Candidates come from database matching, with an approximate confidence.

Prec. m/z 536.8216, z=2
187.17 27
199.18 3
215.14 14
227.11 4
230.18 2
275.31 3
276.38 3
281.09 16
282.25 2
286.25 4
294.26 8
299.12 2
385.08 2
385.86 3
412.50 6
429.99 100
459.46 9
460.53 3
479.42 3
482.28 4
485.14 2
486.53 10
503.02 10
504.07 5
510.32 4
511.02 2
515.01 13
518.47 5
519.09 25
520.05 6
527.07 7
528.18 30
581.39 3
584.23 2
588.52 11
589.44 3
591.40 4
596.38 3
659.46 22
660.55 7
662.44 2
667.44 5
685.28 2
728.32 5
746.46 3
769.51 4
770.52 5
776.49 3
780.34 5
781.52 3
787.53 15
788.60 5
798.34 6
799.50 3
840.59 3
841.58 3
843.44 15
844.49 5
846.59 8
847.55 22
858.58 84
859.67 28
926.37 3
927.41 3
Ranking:
1) TIAQAEALKK [99%]
Mods: none; Chemical formula: C47H85N13O15; Calculated mass: 1071.6288 Da; Precursor error: -0.2 ppm; Order not fixed by the main ion series: A7-L8
Labelled peaks: 429.99 = y8(2+); 858.58 = y8; 528.18 = precursor-H2O(2+); 859.67 = y8 iso1; 187.17 = a2; 659.46 = y6; 787.53 = y7; 215.14 = b2; 588.52 = y5; 486.53 = y9(2+); 459.46 = y4; 660.55 = y6 iso1; 667.44 = b7-H2O; 788.60 = y7 iso1; 286.25 = b3; 769.51 = y7-H2O; 460.53 = y4 iso1; 275.31 = y2; 589.44 = y5 iso1; 841.58 = y8-NH3; 840.59 = y8-H2O; 596.38 = b6-H2O

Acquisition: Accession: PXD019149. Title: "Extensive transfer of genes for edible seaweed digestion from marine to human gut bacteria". The sample under study is from Bacteroides thetaiotaomicron. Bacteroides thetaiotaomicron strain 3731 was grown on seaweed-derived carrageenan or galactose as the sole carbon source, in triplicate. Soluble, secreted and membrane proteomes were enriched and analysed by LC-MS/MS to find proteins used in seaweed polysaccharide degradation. Conditions of this sample: strain: 3731. The proteins underwent trypsin digestion. Fragment spectra were generated by CID and measured on LTQ Orbitrap Classic. Low-resolution MS/MS; allow 0.5 m/z on fragment masses.